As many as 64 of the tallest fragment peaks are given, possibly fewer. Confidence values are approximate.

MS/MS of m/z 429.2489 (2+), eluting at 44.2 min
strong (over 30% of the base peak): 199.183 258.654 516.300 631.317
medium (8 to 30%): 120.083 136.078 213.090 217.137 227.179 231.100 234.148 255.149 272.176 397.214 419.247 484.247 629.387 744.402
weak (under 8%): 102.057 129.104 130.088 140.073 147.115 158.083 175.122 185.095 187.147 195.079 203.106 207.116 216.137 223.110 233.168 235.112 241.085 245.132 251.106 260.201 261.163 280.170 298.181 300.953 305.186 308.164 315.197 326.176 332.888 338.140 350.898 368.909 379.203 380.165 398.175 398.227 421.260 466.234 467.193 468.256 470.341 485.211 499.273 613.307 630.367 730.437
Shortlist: {"LIFSYSK": "near certain, 99%"}
Mods: none
Precursor mass error: +16.1 ppm
Explained intensity: 49%
Cleavages seen: 6 of 6
Precursor neutral mass: 856.483 Da
Stretches of unproven order: none
What each peak is:
120.083,F immonium
129.104,y1-H2O
130.088,y1-NH3
136.078,Y immonium
147.115,y1
199.183,a2
207.116,internal FS-CO
216.137,y2-H2O
223.110,internal SY-CO
227.179,b2
233.168,internal IF-CO
234.148,y2
235.112,internal FS
251.106,internal SY
261.163,internal IF
338.140,internal SYS
379.203,y3-H2O
380.165,internal FSY-H2O
397.214,y3
398.175,internal FSY
466.234,y4-H2O
484.247,y4
485.211,internal FSYS
613.307,y5-H2O
631.317,y5
744.402,y6
Another precursor seems to contribute: ETIPFPR (2+), giving y1 175.122, b2 231.100, y2 272.176, y3 419.247, y4 516.300, y5 629.387, y6 730.437

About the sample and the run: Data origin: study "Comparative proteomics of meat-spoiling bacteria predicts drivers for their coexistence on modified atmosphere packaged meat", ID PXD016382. Sample details: material: bacterial cells; medium: meat simulation medium; time: exponential growth phase. The proteins had been digested by trypsin. Acquisition: HCD on Q Exactive HF-X.